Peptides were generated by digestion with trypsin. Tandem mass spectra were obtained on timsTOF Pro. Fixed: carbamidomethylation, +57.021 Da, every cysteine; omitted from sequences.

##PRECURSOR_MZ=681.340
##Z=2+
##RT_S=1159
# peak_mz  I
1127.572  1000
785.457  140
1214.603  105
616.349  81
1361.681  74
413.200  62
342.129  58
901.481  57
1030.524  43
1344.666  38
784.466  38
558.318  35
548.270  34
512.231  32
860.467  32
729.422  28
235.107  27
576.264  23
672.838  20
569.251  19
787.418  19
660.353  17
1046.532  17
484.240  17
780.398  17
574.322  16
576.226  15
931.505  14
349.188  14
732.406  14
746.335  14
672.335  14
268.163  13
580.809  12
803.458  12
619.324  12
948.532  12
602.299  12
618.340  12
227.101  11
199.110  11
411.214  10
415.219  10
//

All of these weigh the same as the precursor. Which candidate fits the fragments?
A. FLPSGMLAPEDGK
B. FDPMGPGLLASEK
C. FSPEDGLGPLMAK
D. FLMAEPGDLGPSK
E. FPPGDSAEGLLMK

Which one? C, FSPEDGLGPLMAK.

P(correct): 99%
Peak annotations:
227.101 int(PE)
235.107 b(2)
268.163 int(LGP)
342.129 int(PED)
349.188 y(3)
512.231 int(PEDGL)
569.251 int(PEDGLG)
576.226 b(5)
616.349 y(6)
672.335 p-H2O²⁺
672.838 p-NH3²⁺
729.422 y(7)
746.335 b(7)
901.481 y(9)
1030.524 y(10)
1127.572 y(11)
1214.603 y(12)
1361.681 p